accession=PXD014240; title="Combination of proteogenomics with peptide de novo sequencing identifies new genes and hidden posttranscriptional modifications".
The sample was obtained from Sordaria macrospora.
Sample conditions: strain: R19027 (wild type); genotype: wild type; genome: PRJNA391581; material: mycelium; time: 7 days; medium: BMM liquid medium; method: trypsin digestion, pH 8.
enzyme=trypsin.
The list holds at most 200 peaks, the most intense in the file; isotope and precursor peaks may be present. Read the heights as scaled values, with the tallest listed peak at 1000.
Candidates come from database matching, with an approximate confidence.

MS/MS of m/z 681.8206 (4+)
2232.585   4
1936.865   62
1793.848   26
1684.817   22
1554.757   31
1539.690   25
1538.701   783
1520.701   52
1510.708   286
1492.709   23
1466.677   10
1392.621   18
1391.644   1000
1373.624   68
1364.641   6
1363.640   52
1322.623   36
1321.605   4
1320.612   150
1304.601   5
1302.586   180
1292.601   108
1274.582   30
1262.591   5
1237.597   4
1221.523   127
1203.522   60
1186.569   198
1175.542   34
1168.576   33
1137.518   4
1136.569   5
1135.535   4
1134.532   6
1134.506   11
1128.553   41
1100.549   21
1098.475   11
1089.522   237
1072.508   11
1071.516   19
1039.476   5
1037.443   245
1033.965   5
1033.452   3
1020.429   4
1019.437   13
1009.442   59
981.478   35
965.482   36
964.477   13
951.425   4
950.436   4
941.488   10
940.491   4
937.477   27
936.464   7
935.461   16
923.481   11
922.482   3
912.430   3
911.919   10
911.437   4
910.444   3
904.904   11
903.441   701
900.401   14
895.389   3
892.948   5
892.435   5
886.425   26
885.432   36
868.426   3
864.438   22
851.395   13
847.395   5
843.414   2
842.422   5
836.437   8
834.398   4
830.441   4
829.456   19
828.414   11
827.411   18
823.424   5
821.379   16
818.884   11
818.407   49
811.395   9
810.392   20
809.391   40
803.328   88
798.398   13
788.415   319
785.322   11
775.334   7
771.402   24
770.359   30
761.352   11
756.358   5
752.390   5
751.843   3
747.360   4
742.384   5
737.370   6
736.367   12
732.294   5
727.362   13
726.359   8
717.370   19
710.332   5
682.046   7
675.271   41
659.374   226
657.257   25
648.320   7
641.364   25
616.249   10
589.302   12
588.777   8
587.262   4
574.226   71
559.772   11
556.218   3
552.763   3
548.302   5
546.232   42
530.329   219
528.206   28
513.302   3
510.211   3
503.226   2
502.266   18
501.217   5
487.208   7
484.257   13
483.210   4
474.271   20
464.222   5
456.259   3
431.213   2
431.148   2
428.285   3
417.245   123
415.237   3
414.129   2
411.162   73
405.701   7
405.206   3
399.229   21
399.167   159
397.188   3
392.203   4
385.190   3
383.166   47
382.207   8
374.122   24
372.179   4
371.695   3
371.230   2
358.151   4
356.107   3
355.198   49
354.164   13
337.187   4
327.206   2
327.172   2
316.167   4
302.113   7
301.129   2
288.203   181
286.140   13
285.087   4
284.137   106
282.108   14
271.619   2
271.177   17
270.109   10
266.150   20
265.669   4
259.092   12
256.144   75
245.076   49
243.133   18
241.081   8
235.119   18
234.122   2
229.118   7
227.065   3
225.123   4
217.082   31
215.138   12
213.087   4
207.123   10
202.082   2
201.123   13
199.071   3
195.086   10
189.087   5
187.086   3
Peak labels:
y2: 288.203
y3: 417.245
y4: 530.329
y4²⁺: 265.669
y5: 659.374
y6: 788.415
y7: 903.441
y8: 1089.522
y9: 1186.569
b2: 217.082
b4: 411.162
b5: 574.226
b6: 675.271
b7: 732.294
b8: 803.328
b10: 1037.443
b11: 1134.506
b12: 1221.523
b14: 1391.644
b15: 1538.701
b18: 1936.865
b19²⁺: 1033.452
y2-NH3: 271.177
y4-NH3: 513.302
y5-H2O: 641.364
y7-H2O: 885.432
y8-H2O: 1071.516
b2-H2O: 199.071
b5-H2O: 556.218
b6-H2O: 657.257
b8-H2O: 785.322
b10-H2O: 1019.437
b12-H2O: 1203.522
b13-H2O: 1302.586
b14-H2O: 1373.624
b15-H2O: 1520.701
a2: 189.087
a4: 383.166
a5: 546.232
a8: 775.334
a10: 1009.442
a14: 1363.640
a15: 1510.708
int(GH): 195.086
int(PH-CO): 207.123
int(EL-CO): 215.138
int(EL-H2O): 225.123
int(DE-H2O): 227.065
int(PH): 235.119
int(EE-H2O): 241.081
int(EL): 243.133
int(DE): 245.076
int(PW-CO): 256.144
int(EE): 259.092
int(PW): 284.137
int(HY): 301.129
int(WD): 302.113
int(AFP): 316.167
int(EEL-H2O): 354.164
int(PSVA): 355.198
int(DEE-H2O): 356.107
int(GHY): 358.151
int(EEL): 372.179
int(DEE): 374.122
int(PWD): 399.167
int(VAFP): 415.237
int(EELE): 501.217
int(PSVAF): 502.266
int(PWDE): 528.206
a14 M+1: 1364.641
Candidates, best first:
  SEGHYTGAPHPSVAFPWDEELEIR | 99%
Modified residues: none; Error: -3.0 ppm; From protein: Helicase-like protein (SMACR_05247, A0A8S8ZWK9); Neutral mass: 2723.253 Da; Order not fixed by the main ion series: S1-E2, G3-H4, P9-H10, V13-A14, I23-R24
Probably mixed in: VIHDNFTIVEGLM(ox)TTVHSYTATQK, 4+, precursor 681.09. Ions: y5 548.302, b6 726.359, y7 798.398, y8 935.461, b8 940.491